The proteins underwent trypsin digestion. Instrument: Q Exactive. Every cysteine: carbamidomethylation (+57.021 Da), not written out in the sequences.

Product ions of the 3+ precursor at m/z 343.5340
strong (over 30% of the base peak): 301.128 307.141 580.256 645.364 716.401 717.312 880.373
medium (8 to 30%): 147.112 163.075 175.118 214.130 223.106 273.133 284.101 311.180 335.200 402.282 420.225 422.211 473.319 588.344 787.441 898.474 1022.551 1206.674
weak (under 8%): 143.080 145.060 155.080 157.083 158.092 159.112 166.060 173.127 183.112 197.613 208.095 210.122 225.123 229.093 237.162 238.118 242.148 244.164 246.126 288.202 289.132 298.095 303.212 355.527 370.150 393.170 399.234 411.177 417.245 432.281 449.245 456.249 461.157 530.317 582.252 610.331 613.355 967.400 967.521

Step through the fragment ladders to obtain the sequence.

Precursor neutral mass is 1027.580 Da (m/z 343.5340, charge state 3+).

The y-ion series, read from the C-terminus, with a start of 19.018 (water plus a proton):
y1 175.118: +156.100 = R
y2 303.212: +128.094 = K
y3 402.282: +99.070 = V
y4 473.319: +71.037 = A
y5 588.344: +115.025 = perhaps D
y6 645.364: +57.020 = G
y7 716.401: +71.037 = A
y8 787.441: +71.040 = A
Step from the last y ion to MH+: 241.15 = tentatively L/I + Q, order unknown

Together the steps give (241.15 Da)AAG(115.025 Da)AVKR, with each open stretch written as its mass.

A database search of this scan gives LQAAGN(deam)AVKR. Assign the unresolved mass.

241.15 = LQ (calculated 241.143)
115.025 = N(deam) (calculated 115.027)
The whole peptide comes to 1027.577 Da, against 1027.580 measured.

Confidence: very high, 99%
Marked peaks: y1 175.118, y2 303.212, y3 402.282, y4 473.319, y4^2+ 237.162, y5 588.344, y6 645.364, y7 716.401, y8 787.441, b2 242.148, y1-NH3 158.092, y9-NH3 898.474, b2-NH3 225.123